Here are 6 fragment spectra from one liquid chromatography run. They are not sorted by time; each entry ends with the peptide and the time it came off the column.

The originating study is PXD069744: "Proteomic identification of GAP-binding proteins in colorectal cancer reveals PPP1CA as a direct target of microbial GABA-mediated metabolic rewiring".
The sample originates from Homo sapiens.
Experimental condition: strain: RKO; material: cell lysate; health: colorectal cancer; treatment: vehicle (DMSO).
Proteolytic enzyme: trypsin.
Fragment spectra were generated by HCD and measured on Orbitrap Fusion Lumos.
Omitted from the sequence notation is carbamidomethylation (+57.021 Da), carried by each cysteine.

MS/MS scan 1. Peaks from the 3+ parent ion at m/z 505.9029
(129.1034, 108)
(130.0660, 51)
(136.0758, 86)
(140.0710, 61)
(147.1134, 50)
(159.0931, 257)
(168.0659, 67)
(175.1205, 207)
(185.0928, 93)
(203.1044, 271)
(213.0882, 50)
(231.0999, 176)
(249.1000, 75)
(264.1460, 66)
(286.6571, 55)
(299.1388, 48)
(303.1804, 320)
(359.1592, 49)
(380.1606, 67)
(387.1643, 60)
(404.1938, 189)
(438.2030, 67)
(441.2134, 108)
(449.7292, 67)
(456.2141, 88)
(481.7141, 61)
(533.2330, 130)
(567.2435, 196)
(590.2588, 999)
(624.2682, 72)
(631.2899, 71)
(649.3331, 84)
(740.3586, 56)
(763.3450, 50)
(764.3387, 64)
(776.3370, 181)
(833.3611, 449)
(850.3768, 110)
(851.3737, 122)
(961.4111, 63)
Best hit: PDKDVQGWGENDR (almost certain)
Fragment annotation: immonium W = 159.0931 | y1 = 175.1205 | a2 = 185.0928 | b2 = 213.0882 | internal DKD = 359.1592 | y6-NH3++ = 380.1606 | y3-NH3 = 387.1643 | y3 = 404.1938 | b4-H2O = 438.2030 | b4 = 456.2141 | y4 = 533.2330 | y5 = 590.2588 | b7 = 740.3586 | y6 = 776.3370 | y7 = 833.3611 | y8 = 961.4111
Elution time: 29.6 minutes

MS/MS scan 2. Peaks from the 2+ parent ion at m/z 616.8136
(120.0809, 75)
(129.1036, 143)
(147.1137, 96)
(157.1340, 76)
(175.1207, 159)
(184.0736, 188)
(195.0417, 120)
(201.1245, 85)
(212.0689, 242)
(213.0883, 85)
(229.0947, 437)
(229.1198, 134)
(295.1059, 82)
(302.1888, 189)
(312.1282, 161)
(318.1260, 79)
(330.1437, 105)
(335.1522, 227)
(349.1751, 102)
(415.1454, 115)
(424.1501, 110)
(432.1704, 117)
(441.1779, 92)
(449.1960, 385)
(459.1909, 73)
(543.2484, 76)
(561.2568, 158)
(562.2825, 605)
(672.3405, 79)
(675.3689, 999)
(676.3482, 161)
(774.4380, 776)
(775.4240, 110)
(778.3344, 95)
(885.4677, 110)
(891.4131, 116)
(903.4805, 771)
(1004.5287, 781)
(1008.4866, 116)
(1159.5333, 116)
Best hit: NNTQ[Deamidated]VLINCR (almost certain)
Fragment annotation: y1 = 175.1207 | internal Q[Deamidated]V-CO = 201.1245 | b2-NH3 = 212.0689 | b2 = 229.0947 | internal Q[Deamidated]V = 229.1198 | y2-NH3 = 318.1260 | b3 = 330.1437 | y2 = 335.1522 | y3-NH3 = 432.1704 | b4-H2O = 441.1779 | y3 = 449.1960 | b4 = 459.1909 | y4 = 562.2825 | y5 = 675.3689 | y6 = 774.4380 | y7 = 903.4805 | y8 = 1004.5287
Elution time: 42.8 minutes

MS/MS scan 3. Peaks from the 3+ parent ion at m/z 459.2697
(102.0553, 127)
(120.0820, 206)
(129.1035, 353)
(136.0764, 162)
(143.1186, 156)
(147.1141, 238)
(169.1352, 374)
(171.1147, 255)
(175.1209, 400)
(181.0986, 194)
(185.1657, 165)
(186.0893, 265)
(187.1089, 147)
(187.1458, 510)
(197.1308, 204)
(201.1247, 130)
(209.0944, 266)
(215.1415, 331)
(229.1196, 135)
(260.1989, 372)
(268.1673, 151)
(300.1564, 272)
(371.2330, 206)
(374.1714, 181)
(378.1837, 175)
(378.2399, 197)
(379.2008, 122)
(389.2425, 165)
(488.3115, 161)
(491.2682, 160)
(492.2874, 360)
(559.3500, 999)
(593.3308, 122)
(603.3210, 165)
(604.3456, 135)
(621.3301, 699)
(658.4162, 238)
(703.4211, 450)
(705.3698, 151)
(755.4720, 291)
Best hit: KYSLEPVAVELK (almost certain)
Fragment annotation: immonium E = 102.0553 | y1-H2O = 129.1035 | immonium Y = 136.0764 | internal VA-CO = 143.1186 | y1 = 147.1141 | internal PV-CO = 169.1352 | internal VA = 171.1147 | b3-H2O++ = 181.0986 | internal PV = 197.1308 | internal SL = 201.1247 | internal VE = 229.1196 | y2 = 260.1989 | internal PVA = 268.1673 | internal AVE = 300.1564 | y3-H2O = 371.2330 | y7++ = 378.2399 | b3 = 379.2008 | y3 = 389.2425 | y4 = 488.3115 | b4 = 492.2874 | y5 = 559.3500 | a5 = 593.3308 | b5-H2O = 603.3210 | b5 = 621.3301 | y6 = 658.4162 | y7 = 755.4720
Elution time: 54.6 minutes

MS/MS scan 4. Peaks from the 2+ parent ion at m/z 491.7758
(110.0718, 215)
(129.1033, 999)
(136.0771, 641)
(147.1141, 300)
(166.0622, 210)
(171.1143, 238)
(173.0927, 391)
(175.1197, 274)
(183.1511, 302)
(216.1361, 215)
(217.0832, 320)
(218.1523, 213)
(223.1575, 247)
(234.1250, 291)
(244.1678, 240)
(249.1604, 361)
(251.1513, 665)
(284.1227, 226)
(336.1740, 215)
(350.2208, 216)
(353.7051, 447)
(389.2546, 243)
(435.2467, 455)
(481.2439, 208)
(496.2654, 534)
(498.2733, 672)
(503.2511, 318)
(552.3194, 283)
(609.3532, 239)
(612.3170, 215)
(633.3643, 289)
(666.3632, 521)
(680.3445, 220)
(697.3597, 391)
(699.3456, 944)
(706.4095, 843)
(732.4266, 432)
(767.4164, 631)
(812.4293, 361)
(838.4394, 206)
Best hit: VAISNPPQ[Deamidated]R (highly likely)
Fragment annotation: b2 = 171.1143 | y1 = 175.1197 | y4-NH3 = 481.2439 | y4 = 498.2733 | y5 = 612.3170 | y6 = 699.3456 | y7 = 812.4293
Elution time: 30.0 minutes

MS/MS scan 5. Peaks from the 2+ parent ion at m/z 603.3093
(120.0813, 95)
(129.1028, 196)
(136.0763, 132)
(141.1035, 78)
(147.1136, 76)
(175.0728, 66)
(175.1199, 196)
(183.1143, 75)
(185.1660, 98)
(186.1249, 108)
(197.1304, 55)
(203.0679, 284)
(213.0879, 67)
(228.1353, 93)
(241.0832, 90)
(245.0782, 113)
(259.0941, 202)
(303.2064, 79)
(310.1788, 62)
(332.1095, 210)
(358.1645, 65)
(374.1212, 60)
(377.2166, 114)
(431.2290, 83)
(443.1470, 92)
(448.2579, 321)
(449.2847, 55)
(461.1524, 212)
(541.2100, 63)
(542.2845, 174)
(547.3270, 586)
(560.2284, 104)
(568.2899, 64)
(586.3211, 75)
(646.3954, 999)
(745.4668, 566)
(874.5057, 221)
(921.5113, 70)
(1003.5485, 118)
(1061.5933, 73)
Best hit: SDEEVVVATTR (almost certain)
Fragment annotation: a2 = 175.0728 | y1 = 175.1199 | b2 = 203.0679 | internal EE-H2O = 241.0832 | internal DE = 245.0782 | internal EE = 259.0941 | b3 = 332.1095 | internal EEV = 358.1645 | internal DEE = 374.1212 | y3 = 377.2166 | y4-NH3 = 431.2290 | b4-H2O = 443.1470 | y4 = 448.2579 | b4 = 461.1524 | y5 = 547.3270 | b5 = 560.2284 | y6 = 646.3954 | y7 = 745.4668 | y8 = 874.5057 | y9 = 1003.5485
Elution time: 40.8 minutes

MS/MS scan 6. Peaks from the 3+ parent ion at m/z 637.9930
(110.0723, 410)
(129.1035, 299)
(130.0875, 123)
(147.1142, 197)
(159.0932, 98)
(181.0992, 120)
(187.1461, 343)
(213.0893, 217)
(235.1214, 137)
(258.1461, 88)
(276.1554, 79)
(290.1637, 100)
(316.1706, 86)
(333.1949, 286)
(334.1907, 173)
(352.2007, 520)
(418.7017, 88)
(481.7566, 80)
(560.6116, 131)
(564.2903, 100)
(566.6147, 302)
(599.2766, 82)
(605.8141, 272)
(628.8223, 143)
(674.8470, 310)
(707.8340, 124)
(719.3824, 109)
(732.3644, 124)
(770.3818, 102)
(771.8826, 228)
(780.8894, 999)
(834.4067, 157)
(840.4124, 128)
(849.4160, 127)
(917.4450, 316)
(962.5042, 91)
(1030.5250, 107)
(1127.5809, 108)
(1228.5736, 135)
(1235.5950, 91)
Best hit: TLHPDLGTDKDKEQ[Deamidated]WK (highly likely)
Fragment annotation: immonium H = 110.0723 | y1-H2O = 129.1035 | y1-NH3 = 130.0875 | y1 = 147.1142 | immonium W = 159.0932 | a2 = 187.1461 | internal PD = 213.0893 | internal HP = 235.1214 | internal KE = 258.1461 | y2-NH3 = 316.1706 | y2 = 333.1949 | b3-H2O = 334.1907 | b3 = 352.2007 | y7++ = 481.7566 | y14+++ = 566.6147 | internal PDLGTD = 599.2766 | y11++ = 674.8470 | y5 = 719.3824 | y12++ = 732.3644 | y13-H2O++ = 771.8826 | y13++ = 780.8894 | y6 = 834.4067 | y14-H2O++ = 840.4124 | y14++ = 849.4160 | y7 = 962.5042 | y10 = 1235.5950
Elution time: 39.1 minutes